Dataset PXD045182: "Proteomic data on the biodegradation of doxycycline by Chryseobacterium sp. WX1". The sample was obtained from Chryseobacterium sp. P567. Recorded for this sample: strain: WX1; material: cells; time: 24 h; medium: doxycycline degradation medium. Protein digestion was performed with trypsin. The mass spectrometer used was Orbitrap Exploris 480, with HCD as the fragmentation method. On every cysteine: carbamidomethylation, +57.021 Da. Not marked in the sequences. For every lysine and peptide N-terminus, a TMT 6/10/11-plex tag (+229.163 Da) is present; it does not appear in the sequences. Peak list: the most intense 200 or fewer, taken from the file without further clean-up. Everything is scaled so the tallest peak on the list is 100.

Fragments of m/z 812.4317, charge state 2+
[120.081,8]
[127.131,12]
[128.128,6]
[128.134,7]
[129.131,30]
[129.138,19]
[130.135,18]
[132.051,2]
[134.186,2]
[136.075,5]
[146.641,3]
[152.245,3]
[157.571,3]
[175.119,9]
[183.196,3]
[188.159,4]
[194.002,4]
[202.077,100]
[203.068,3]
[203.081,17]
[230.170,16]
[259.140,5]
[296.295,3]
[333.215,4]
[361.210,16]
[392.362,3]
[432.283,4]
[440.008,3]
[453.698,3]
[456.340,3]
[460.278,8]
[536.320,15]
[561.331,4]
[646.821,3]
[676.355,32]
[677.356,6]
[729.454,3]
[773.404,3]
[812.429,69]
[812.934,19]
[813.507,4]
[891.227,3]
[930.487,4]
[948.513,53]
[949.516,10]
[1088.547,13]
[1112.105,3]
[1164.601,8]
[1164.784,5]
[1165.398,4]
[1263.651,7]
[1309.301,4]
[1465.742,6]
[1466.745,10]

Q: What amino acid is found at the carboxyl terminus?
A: Arginine, symbol R.

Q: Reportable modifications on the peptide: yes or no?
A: No modification to report.

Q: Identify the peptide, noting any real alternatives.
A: MVTDPISDFLTR
Confidence: 0.99

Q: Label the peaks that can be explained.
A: {"812.429": "parent++", "948.513": "y8+", "676.355": "b4+", "129.131": "reporter ion", "129.138": "reporter ion", "812.934": "parent++ isotope", "130.135": "reporter ion", "230.170": "cleaved tag", "361.210": "b1+", "536.320": "y4+", "1088.547": "b8+", "127.131": "reporter ion", "949.516": "y8+ isotope", "175.119": "y1+", "1164.601": "y10+", "460.278": "b2+", "120.081": "Imm-F", "128.134": "reporter ion", "1263.651": "y11+", "677.356": "b4+ isotope", "128.128": "reporter ion", "259.140": "y2-NH3+", "561.331": "b3+", "333.215": "a1+", "432.283": "a2+", "773.404": "b5+", "203.068": "int SD"}